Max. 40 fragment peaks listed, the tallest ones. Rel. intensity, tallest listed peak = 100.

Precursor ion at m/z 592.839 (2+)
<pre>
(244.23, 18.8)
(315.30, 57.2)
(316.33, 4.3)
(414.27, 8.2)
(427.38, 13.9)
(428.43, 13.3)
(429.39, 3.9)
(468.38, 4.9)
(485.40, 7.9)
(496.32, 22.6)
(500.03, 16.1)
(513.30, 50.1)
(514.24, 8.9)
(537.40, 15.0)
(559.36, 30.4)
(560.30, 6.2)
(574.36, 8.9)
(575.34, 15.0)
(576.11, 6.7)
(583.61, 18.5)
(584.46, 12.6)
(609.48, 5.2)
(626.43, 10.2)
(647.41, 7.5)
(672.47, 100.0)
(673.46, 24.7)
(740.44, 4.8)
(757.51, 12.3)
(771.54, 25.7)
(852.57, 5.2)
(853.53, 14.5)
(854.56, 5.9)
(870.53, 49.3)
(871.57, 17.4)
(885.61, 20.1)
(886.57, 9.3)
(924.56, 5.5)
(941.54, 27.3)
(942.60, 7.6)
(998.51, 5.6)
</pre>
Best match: ADLNVIMIAPK
Confidence: 99%
Mods: none
Theoretical neutral mass: 1183.6635 Da
Bond coverage: 8 of 10
Annotation: 672.47 [y6], 315.30 [y3], 513.30 [b5], 870.53 [b8], 559.36 [y5], 941.54 [b9], 771.54 [y7], 673.46 [y6 13C], 496.32 [b5-NH3], 885.61 [y8], 244.23 [y2], 871.57 [b8 13C], 500.03 [y9++], 853.53 [b8-NH3], 757.51 [b7], 626.43 [b6], 886.57 [y8 13C], 514.24 [b5 13C], 414.27 [b4], 485.40 [a5], 942.60 [b9 13C], 560.30 [y5 13C], 854.56 [b8-NH3 13C], 924.56 [b9-NH3], 609.48 [b6-NH3], 852.57 [b8-H2O], 740.44 [b7-NH3]

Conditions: Species listed for the study: Bathymodiolus thermophilus and Bathymodiolus azoricus. Sample conditions: material: gill tissue. Protein digestion was performed with trypsin. Fragment masses are of low resolution, good to about 0.5 m/z.